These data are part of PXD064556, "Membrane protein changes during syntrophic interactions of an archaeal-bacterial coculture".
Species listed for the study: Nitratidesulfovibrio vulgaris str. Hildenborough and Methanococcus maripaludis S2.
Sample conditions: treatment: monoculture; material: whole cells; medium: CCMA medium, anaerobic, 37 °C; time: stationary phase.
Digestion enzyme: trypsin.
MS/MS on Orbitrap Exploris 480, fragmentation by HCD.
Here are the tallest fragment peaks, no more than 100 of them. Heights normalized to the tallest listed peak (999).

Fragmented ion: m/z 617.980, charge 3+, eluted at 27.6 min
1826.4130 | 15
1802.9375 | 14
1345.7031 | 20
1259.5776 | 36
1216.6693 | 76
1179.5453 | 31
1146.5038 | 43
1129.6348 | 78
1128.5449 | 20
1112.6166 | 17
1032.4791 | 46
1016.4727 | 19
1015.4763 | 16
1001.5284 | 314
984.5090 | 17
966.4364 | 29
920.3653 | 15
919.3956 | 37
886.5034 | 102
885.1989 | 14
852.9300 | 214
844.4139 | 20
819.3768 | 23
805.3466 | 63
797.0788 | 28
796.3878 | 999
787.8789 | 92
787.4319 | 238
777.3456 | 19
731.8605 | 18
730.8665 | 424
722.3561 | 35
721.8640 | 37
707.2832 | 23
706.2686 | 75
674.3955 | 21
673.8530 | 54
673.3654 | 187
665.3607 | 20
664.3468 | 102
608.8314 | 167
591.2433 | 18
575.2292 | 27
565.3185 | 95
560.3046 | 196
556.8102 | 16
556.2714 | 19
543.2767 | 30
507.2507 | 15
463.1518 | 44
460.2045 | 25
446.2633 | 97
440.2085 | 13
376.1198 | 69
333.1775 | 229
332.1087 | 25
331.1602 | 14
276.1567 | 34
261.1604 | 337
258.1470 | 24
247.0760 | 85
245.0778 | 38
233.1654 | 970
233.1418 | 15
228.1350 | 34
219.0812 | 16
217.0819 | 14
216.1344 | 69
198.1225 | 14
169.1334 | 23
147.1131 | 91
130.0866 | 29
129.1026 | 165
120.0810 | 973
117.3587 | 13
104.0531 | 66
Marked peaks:
| m/z | ion |
|---|---|
| 796.3878 | y14++ |
| 120.0810 | imm F |
| 233.1654 | a2 |
| 730.8665 | y13++ |
| 261.1604 | b2 |
| 1001.5284 | y9 |
| 787.4319 | y7 |
| 333.1775 | y3 |
| 852.9300 | y15++ |
| 560.3046 | y5 |
| 608.8314 | y11++ |
| 129.1026 | y1-H2O |
| 886.5034 | y8 |
| 664.3468 | y12-H2O++ |
| 446.2633 | y4 |
| 565.3185 | y10++ |
| 787.8789 | y14-NH3++ |
| 147.1131 | y1 |
| 247.0760 | int MD |
| 1129.6348 | y10 |
| 376.1198 | int MDE |
| 216.1344 | int SK |
| 104.0531 | imm M |
| 463.1518 | int MDES |
| 245.0778 | int DE |
| 721.8640 | y13-H2O++ |
| 722.3561 | y13-NH3++ |
| 228.1350 | int NI |
| 276.1567 | y2 |
| 1179.5453 | b10 |
| 543.2767 | y5-NH3 |
| 130.0866 | y1-NH3 |
| 966.4364 | b8 |
| 332.1087 | int DES |
| 460.2045 | int DESK |
| 258.1470 | y2-H2O |
| 1345.7031 | y12 |
| 844.4139 | b15-H2O++ |
| 984.5090 | y9-NH3 |
| 219.0812 | int MD-CO |
| 198.1225 | int SK-H2O |
| 217.0819 | int ES |
| 331.1602 | int SKD |
Top hit: FLMDESKDVNINIGEK, very high
Bond coverage: 15 of 15; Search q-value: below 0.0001; Stretches of unproven order: none